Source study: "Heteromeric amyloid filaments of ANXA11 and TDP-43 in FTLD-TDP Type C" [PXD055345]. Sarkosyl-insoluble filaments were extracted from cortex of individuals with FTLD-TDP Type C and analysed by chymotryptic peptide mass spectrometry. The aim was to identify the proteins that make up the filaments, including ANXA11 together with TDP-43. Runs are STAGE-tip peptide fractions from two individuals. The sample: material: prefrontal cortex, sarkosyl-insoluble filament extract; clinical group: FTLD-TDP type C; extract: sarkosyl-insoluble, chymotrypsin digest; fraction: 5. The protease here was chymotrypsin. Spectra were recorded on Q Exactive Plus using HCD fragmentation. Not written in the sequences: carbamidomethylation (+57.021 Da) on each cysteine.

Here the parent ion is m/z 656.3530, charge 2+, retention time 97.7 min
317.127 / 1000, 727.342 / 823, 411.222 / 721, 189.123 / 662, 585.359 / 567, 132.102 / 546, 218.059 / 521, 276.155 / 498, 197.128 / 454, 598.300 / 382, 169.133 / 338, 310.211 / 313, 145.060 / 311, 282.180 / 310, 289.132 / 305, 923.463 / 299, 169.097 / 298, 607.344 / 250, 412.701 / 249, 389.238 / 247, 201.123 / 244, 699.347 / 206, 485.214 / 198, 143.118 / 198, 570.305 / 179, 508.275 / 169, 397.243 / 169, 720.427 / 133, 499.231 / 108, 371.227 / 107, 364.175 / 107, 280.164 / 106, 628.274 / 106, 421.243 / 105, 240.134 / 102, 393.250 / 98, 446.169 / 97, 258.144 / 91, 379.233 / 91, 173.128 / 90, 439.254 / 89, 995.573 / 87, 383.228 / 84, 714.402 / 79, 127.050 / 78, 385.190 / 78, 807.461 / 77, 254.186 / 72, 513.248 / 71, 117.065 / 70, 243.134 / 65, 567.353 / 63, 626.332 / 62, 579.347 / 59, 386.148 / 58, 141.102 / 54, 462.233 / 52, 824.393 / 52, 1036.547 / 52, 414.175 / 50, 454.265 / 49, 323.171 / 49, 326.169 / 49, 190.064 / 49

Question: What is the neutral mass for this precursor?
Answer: Take the m/z, subtract 1.00728, multiply what remains by 2, and you get 1310.691 Da.

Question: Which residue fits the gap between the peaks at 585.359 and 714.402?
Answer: A difference of 129.043 is observed; it matches glutamine (Q) with deamidation, residue mass 129.043.

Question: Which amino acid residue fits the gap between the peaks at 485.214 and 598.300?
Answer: Measured gap 113.086 versus residue mass 113.084: a match to leucine or isoleucine (L/I).

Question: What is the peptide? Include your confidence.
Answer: CGVPAIQ[+0.9840]PVLSGL [0.99]

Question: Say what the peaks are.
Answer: y1 132.102; y2 189.123; y3 276.155; y4 389.238; y6 585.359; y7 714.402; y10 995.573; b2 218.059; b3 317.127; b4 414.175; b5 485.214; b6 598.300; b7 727.342; b8 824.393; b9 923.463; b10 1036.547; y3-H2O 258.144; y4-H2O 371.227; y6-H2O 567.353; a2 190.064; a3 289.132; a6 570.305; a7 699.347; int SG-CO 117.065; int SG-H2O 127.050; int PA-CO 141.102; int SG 145.060; int PA 169.097; int VP-CO 169.133; int LS-CO 173.128; int VP 197.128; int LS 201.123; int IQ[+0.9840] 243.134; int PAI 282.180; int PVL 310.211; int Q[+0.9840]PV 326.169; int PVLS 397.243; int PAIQ[+0.9840] 411.222; int IQ[+0.9840]PV 439.254; int PVLSG 454.265; int PAIQ[+0.9840]P 508.275; int PAIQ[+0.9840]PV 607.344

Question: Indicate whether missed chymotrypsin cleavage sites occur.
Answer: Cleavage was missed after L10, for a total of 1.